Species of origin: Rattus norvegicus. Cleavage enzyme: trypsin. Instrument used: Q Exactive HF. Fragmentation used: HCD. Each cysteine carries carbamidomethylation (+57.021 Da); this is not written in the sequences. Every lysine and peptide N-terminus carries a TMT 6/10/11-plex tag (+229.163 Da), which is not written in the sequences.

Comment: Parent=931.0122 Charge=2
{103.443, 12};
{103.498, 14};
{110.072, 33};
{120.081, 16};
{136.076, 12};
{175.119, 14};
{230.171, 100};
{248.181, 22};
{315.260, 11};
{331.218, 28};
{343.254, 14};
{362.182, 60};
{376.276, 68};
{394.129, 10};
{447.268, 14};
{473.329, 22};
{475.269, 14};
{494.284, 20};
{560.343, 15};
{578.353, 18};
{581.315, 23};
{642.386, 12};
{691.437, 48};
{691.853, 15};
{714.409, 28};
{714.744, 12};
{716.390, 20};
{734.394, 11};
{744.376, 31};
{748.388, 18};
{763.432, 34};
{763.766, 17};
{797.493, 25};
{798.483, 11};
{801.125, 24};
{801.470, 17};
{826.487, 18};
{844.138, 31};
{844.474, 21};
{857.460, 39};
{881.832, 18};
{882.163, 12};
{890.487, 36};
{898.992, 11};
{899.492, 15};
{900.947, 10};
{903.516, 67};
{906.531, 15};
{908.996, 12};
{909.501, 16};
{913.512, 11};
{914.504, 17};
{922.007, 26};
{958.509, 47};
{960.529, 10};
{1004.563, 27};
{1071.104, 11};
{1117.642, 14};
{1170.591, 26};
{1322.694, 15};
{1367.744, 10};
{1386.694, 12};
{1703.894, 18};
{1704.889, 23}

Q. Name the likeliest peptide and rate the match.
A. TYSYLTPDLW[+15.9949]K
Certainty: 90%
Other contenders: none found

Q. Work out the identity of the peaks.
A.
* 136.076 = immonium Y
* 230.171 = whole tag
* 331.218 = b1
* 376.276 = y1
* 494.284 = b2
* 560.343 = y2-H2O
* 578.353 = y2
* 581.315 = b3
* 691.437 = y3
* 744.376 = b4
* 857.460 = b5
* 903.516 = y5
* 922.007 = precursor-H2O++
* 958.509 = b6
* 1004.563 = y6
* 1117.642 = y7
* 1170.591 = b8
* 1367.744 = y9

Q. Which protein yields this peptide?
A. Small ribosomal subunit protein uS5 (Rps2, P27952), residues 247 to 257 (other genes whose proteins hold it: 12).

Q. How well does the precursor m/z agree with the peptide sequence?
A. The calculated value is m/z 931.0110, and the resulting error is +1.3 ppm.

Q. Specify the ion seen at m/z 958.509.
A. Peak m/z 958.509 -> b6: the first 6 residues (TYSYLT), charge 1+.

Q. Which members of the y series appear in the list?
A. y1, y2, y3, y5, y6, y7 and y9.